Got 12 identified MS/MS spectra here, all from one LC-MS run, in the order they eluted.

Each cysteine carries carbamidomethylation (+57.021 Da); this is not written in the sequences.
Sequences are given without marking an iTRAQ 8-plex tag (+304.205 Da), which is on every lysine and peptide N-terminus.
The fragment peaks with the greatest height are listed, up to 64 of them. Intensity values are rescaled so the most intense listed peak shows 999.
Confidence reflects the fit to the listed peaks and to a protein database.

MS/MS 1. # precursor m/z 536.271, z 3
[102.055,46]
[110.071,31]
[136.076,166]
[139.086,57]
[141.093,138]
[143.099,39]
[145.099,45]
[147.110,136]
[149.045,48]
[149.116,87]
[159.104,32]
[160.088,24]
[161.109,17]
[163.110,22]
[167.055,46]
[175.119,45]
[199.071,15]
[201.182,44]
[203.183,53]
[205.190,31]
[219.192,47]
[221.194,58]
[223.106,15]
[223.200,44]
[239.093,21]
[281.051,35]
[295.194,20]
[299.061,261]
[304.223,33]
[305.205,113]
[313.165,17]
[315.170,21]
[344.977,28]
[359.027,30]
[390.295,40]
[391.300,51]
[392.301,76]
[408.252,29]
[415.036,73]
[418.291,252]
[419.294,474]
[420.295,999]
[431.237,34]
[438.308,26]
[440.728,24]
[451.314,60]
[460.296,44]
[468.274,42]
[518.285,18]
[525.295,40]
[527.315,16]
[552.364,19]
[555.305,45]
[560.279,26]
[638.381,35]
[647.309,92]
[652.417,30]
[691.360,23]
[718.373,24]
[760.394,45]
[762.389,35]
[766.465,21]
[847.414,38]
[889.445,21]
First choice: YSYELSEQQR [strong, 90%]
Monoisotopic mass: 1605.7942 Da; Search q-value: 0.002; Observed mass: 1605.791 Da; Residues whose order the peaks leave open: none
Ions assigned: y1 (175.119); y3 (431.237); y4 (560.279); y5 (647.309); y6 (760.394); y7 (889.445); b1 (468.274); b2 (555.305); b3 (718.373); b4 (847.414); a2 (527.315); imm E (102.055); imm Y (136.076)

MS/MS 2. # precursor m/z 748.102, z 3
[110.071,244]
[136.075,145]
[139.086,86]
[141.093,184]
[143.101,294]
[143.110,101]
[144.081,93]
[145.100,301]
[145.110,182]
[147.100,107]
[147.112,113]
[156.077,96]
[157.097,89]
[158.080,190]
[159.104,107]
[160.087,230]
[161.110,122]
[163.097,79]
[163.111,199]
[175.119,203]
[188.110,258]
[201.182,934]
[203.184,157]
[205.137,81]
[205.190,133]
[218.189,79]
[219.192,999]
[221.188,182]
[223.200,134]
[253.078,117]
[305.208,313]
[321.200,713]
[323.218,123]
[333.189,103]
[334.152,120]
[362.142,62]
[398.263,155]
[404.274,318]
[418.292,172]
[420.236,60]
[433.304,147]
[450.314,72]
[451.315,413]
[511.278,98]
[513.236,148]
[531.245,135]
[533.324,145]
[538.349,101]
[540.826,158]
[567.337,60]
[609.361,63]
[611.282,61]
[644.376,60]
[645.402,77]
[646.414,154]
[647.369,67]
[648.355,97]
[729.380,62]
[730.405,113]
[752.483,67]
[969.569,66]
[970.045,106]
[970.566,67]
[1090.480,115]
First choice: LDKDHSWTLSK [strong, 90%]
Monoisotopic mass: 2241.2885 Da; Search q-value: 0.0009; Observed mass: 2241.284 Da; Residues whose order the peaks leave open: K3-D4, S6-W7, T8-L9
Ions assigned: y1 (451.315); y2 (538.349); y4 (752.483); b1 (418.292); b2 (533.324); b4 2+ (540.826); b5 2+ (609.361); y1-H2O (433.304); imm H (110.071)

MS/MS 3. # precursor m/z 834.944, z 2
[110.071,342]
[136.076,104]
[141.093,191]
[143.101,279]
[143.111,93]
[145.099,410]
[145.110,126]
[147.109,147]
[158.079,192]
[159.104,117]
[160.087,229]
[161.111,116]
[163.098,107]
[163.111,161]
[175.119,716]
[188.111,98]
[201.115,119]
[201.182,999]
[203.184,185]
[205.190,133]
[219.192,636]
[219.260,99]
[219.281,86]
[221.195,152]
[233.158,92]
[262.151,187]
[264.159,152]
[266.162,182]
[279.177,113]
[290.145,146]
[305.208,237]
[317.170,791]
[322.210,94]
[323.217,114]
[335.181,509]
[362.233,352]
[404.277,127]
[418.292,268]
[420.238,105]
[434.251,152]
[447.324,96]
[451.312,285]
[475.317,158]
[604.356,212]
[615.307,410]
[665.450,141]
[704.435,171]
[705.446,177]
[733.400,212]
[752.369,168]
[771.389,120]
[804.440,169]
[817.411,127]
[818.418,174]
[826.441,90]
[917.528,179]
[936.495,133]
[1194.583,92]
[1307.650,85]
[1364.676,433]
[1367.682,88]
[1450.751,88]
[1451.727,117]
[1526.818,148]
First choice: GLEEALHPVEDR [very strong, 99%]
Monoisotopic mass: 1667.8786 Da; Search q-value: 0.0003; Observed mass: 1667.873 Da; Residues whose order the peaks leave open: P8-E10
Ions assigned: y1 (175.119); y2 (290.145); y5 (615.307); y6 (752.369); y8 (936.495); y10 (1194.583); y11 (1307.650); b1 (362.233); b2 (475.317); b3 (604.356); b4 (733.400); b5 (804.440); b6 (917.528); a2 (447.324); precursor-NH3 2+ (826.441); imm H (110.071)

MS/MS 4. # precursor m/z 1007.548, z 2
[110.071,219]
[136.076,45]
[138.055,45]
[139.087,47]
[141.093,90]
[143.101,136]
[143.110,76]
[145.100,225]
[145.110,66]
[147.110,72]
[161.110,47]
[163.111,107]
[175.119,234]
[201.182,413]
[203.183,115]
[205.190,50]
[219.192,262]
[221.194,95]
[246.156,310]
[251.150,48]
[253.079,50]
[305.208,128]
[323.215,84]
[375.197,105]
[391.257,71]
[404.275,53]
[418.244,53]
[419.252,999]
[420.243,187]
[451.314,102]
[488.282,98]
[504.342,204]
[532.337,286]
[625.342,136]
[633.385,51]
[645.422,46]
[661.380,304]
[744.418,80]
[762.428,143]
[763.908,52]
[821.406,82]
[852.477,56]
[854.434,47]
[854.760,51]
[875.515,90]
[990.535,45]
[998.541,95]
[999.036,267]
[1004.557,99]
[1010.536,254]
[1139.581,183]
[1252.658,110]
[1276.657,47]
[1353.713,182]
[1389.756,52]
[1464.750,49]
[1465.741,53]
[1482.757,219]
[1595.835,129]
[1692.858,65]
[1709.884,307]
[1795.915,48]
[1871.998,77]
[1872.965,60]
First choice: NIETIEGTNIHLEAR [very strong, 99%]
Monoisotopic mass: 2013.0798 Da; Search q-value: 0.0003; Observed mass: 2013.081 Da; Residues whose order the peaks leave open: G7-T8
Ions assigned: y1 (175.119); y2 (246.156); y3 (375.197); y4 (488.282); y5 (625.342); y7 (852.477); y9 (1010.536); y10 (1139.581); y11 (1252.658); y12 (1353.713); y13 (1482.757); y14 (1595.835); b1 (419.252); b2 (532.337); b3 (661.380); b4 (762.428); b5 (875.515); b6 (1004.557); b9 (1276.657); b10 (1389.756); b11 2+ (763.908); y13-H2O (1464.750); y13-NH3 (1465.741); b4-H2O (744.418); a1 (391.257); a2 (504.342); a3 (633.385); precursor-H2O 2+ (998.541); precursor-NH3 2+ (999.036); internal IH (251.150); imm H (110.071)

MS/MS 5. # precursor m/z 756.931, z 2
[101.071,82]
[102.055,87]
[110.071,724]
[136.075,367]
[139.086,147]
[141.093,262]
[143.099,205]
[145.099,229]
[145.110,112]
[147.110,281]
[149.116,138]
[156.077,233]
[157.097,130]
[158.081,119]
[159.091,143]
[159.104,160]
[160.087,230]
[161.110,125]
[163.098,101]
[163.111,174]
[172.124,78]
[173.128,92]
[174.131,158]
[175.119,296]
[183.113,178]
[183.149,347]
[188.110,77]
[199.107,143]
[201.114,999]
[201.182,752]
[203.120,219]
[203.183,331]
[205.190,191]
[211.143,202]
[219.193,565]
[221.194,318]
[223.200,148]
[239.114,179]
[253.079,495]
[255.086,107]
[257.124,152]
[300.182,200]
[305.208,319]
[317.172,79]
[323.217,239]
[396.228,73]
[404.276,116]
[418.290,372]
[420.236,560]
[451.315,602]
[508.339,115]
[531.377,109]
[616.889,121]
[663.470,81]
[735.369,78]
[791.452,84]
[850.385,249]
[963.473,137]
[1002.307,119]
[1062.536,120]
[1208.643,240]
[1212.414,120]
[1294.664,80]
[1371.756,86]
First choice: DWEDLVK [strong, 90%]
Monoisotopic mass: 1511.8445 Da; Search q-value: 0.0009; Observed mass: 1511.847 Da; Residues whose order the peaks leave open: W2-E3
Ions assigned: y1 (451.315); y3 (663.470); b1 (420.236); b3 (735.369); b4 (850.385); b5 (963.473); b6 (1062.536); imm E (102.055); imm W (159.091)

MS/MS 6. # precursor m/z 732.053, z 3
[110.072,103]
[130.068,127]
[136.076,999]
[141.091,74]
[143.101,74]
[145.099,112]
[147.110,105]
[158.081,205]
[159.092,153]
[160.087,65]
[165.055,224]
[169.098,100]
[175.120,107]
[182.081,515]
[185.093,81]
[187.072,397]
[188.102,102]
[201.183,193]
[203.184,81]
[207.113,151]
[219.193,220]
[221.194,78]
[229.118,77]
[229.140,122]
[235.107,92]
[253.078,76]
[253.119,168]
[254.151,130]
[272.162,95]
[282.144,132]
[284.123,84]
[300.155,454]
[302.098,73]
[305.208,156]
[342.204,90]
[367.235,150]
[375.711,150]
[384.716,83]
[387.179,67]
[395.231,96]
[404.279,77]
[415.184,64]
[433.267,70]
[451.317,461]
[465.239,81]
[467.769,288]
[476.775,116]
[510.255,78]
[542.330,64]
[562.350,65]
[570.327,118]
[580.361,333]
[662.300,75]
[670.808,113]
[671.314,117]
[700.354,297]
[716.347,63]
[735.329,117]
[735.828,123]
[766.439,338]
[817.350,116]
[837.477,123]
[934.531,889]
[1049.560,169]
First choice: AGHPTIAWQIDPFGHSR [strong, 90%]
Monoisotopic mass: 2193.1386 Da; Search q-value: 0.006; Observed mass: 2193.137 Da; Residues whose order the peaks leave open: A1-G2, P4-T5, I6-A7, W8-D11, P12-S16
Ions assigned: y1 (175.120); y6 (700.354); b2 (433.267); b3 (570.327); b5 2+ (384.716); b7 2+ (476.775); b5-H2O 2+ (375.711); b7-H2O (934.531); b7-H2O 2+ (467.769); a3 (542.330); imm H (110.072); imm W (159.092); tag ion (305.208)

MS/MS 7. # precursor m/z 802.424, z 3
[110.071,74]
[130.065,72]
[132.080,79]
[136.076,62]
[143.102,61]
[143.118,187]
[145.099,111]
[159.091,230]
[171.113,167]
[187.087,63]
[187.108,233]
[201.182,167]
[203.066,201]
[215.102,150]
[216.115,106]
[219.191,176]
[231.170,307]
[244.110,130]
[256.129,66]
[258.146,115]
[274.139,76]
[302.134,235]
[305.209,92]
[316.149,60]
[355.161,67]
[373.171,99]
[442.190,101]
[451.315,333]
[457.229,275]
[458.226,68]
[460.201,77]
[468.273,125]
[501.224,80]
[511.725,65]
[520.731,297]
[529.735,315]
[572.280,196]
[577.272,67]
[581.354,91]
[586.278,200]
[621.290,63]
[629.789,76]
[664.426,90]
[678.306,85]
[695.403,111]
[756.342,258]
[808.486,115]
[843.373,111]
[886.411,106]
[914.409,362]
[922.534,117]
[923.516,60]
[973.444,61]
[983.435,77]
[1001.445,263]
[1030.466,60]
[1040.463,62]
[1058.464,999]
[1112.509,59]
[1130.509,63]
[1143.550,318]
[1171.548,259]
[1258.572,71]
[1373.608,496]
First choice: YLGGINFNENDAENVK [strong, 90%]
Monoisotopic mass: 2404.2484 Da; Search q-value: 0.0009; Observed mass: 2404.250 Da; Residues whose order the peaks leave open: F7-E13, N14-V15
Ions assigned: y1 (451.315); y3 (664.426); b1 (468.273); b2 (581.354); b4 (695.403); b5 (808.486); b6 (922.534); imm Y (136.076); tag ion (305.209)

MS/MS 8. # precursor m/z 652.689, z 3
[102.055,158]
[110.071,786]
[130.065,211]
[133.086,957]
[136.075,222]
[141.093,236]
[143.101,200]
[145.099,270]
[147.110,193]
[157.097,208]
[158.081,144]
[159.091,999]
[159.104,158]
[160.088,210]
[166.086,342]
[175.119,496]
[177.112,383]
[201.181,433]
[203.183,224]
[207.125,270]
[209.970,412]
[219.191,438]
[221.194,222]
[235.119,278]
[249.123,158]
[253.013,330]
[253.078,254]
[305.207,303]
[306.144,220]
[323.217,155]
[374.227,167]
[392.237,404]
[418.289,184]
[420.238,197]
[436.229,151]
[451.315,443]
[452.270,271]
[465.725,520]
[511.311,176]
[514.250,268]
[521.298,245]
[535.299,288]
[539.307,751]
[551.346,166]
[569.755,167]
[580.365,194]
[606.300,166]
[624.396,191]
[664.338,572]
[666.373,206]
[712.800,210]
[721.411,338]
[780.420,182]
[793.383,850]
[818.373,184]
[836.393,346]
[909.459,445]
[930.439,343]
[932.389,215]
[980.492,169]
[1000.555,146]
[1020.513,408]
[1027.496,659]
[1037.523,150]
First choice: DADETIAWVAEK [very strong, 99%]
Monoisotopic mass: 1955.0461 Da; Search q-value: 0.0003; Observed mass: 1955.045 Da; Residues whose order the peaks leave open: A2-D3, E4-T5, I6-A7, W8-A10
Ions assigned: y1 (451.315); y2 (580.365); b1 (420.238); b3 (606.300); b5 (836.393); b7 (1020.513); b5-H2O (818.373); a1 (392.237); imm E (102.055); imm W (159.091)

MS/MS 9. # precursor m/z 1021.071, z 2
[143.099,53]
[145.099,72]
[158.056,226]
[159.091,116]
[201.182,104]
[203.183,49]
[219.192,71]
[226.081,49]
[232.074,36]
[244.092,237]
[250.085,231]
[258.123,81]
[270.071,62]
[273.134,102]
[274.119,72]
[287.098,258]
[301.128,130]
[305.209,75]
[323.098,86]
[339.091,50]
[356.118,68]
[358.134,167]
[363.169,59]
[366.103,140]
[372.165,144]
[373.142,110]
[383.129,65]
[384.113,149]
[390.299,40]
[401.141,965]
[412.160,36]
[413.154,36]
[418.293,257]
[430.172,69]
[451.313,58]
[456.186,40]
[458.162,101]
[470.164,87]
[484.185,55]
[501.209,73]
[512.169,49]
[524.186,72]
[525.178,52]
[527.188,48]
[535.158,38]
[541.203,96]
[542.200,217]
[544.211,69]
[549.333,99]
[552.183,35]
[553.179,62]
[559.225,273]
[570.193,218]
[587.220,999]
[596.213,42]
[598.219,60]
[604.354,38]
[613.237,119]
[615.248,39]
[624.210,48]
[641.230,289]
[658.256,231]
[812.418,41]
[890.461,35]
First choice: IMPEDIIINCSK [strong, 90%]
Monoisotopic mass: 2040.1209 Da; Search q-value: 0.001; Observed mass: 2040.127 Da; Residues whose order the peaks leave open: P3-D5, N9-S11
Ions assigned: y1 (451.313); y4 (812.418); b1 (418.293); b2 (549.333); b5 (890.461); a1 (390.299); tag ion (305.209)

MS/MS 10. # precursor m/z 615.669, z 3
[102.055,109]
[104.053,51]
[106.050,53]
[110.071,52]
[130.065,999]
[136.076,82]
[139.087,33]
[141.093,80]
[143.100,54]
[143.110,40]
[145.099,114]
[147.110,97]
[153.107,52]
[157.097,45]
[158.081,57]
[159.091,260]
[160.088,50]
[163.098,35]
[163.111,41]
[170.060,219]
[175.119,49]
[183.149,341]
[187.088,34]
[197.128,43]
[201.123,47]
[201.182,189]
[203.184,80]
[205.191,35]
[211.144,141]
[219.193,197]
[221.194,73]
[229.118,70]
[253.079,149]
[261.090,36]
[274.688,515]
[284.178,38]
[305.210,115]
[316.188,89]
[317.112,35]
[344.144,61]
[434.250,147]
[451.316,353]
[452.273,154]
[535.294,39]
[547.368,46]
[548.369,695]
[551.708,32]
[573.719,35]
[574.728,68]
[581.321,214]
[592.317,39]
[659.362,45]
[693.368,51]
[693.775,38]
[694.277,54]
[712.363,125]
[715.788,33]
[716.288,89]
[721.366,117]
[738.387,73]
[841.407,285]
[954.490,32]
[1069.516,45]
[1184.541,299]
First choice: FEMELDDLPK [very strong, 99%]
Monoisotopic mass: 1843.9851 Da; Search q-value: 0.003; Observed mass: 1843.985 Da; Residues whose order the peaks leave open: F1-E2
Ions assigned: y1 (451.316); y2 (548.369); y2 2+ (274.688); b2 (581.321); b3 (712.363); b4 (841.407); b5 (954.490); b6 (1069.516); b7 (1184.541); internal LDD (344.144); imm E (102.055); imm M (104.053); tag ion (305.210)

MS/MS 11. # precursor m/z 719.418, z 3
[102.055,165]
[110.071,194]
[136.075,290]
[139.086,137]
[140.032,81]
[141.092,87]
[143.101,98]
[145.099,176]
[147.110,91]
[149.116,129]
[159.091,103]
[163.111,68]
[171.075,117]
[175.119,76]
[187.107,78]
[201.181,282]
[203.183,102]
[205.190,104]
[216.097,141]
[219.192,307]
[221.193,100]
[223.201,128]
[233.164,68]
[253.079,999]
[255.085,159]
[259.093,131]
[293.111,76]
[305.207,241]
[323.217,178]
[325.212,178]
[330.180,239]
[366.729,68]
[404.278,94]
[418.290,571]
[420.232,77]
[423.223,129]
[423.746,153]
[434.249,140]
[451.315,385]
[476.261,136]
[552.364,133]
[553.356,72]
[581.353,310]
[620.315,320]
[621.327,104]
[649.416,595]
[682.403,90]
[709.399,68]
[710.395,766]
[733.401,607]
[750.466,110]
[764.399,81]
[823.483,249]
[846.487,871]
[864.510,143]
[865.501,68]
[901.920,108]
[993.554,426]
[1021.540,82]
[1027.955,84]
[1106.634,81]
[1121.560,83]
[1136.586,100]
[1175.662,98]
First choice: EADLIFISVNTPTK [very strong, 99%]
Monoisotopic mass: 2155.2350 Da; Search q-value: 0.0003; Observed mass: 2155.232 Da; Residues whose order the peaks leave open: A2-D3, S8-V9
Ions assigned: y1 (451.315); y2 (552.364); y3 (649.416); y3 2+ (325.212); y4 (750.466); y5 (864.510); b1 (434.249); b3 (620.315); b4 (733.401); b5 (846.487); b6 (993.554); b7 (1106.634); y4-H2O 2+ (366.729); y5-H2O 2+ (423.746); b8-H2O (1175.662); imm E (102.055)

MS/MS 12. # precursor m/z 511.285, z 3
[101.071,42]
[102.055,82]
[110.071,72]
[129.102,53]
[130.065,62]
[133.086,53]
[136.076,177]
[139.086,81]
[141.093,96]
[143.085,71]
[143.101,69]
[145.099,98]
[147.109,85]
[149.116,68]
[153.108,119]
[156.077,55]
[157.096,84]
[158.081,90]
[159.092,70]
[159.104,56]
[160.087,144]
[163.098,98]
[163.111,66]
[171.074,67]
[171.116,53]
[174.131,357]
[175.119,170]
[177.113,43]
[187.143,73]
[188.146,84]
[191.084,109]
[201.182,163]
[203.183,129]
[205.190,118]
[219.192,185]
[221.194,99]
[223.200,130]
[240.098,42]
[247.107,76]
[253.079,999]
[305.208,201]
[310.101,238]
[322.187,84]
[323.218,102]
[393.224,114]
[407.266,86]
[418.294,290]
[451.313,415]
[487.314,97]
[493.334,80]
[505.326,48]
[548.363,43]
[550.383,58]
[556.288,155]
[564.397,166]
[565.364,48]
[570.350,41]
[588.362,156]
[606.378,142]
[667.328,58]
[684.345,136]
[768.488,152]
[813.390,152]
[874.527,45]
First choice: ISTLEQYAFR [very strong, 99%]
Monoisotopic mass: 1530.8349 Da; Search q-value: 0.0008; Observed mass: 1530.833 Da; Residues whose order the peaks leave open: none
Ions assigned: y1 (175.119); y2 (322.187); y3 (393.224); y4 (556.288); y5 (684.345); y6 (813.390); b1 (418.294); b2 (505.326); b3 (606.378); b2-H2O (487.314); b3-H2O (588.362); imm Q (101.071); imm E (102.055); imm Y (136.076)

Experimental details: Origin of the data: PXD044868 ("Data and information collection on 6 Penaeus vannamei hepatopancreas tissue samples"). The sample was taken from Penaeus vannamei. Conditions of this sample: material: hepatopancreas; treatment: white spot syndrome virus infection; time: 12 h post infection. Proteolysis was carried out with trypsin. The data come from Q Exactive HF.